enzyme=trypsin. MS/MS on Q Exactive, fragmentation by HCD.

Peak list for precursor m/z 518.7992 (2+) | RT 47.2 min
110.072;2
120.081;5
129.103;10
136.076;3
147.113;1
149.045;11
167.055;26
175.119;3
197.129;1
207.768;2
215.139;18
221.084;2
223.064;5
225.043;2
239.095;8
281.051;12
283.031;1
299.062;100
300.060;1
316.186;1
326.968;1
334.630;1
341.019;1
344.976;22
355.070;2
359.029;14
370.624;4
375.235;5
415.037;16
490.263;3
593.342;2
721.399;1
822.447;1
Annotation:
215.139 y2
316.186 y3
593.342 b5
721.399 b6
822.447 b7
197.129 y2-H2O
120.081 immonium F
Rank 1: KFFGLQTPV [0.90]
Modified residues: none; Molecular formula: C51H77N11O12; Precursor mass error: +8.2 ppm; Share of listed intensity explained: 10%; Bond coverage: 3 of 8; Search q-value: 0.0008; Observed mass: 1035.584 Da